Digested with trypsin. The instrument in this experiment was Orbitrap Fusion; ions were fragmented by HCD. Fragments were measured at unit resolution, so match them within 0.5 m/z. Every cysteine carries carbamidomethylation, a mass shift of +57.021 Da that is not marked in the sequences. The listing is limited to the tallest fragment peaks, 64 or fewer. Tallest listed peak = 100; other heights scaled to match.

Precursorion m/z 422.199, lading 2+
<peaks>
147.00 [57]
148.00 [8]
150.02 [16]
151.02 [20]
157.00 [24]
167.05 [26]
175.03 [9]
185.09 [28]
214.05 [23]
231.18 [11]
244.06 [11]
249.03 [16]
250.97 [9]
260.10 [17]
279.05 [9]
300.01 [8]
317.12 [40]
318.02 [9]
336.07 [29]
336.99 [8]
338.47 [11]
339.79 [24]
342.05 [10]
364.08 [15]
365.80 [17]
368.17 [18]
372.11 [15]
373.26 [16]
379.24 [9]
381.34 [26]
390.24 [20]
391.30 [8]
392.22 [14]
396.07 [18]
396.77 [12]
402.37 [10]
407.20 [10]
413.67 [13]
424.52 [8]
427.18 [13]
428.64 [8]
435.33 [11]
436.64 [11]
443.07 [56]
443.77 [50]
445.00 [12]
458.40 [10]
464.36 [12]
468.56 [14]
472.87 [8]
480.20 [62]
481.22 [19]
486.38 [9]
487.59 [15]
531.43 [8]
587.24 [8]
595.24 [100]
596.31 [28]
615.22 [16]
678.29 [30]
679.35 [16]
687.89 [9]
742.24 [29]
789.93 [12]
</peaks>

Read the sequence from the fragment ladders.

Precursor m/z = 422.199, charge = 2+, neutral mass = 842.383 Da.

Series: y; read from: C-terminus; start: water plus a proton (19.018):
y1 147.00: +127.98 = K/Q
y2 260.10: +113.10 = L/I
y3 317.12: +57.02 = G
y4 480.20: +163.08 = Y
y5 595.24: +115.04 = D
y6 742.24: +147.00 = a mass that would fit F, or M(+15.99)
Last y ion to whole peptide (MH+): 101.15 = T

b ladder (N-terminus first), start = proton (1.007):
b2 249.03: +248.02 = a gap that could be F + T, or M(+15.99) + T
b3 364.08: +115.05 = D

The steps fix T[147.00 Da]DYGL(K/Q), where a mass stands for residues that they leave open. Each L may be isoleucine.

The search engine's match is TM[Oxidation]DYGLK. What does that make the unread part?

- M[Oxidation]: calculated 147.035, observed 147.00
Its calculated mass is 842.384 Da, and the precursor gives 842.383.

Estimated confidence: 0.99
Marked peaks: 595.24 is y5 | 480.20 is y4 | 147.00 is y1 | 317.12 is y3 | 742.24 is y6 | 336.07 is a3 | 596.31 is y5 isotope | 481.22 is y4 isotope | 260.10 is y2 | 249.03 is b2 | 364.08 is b3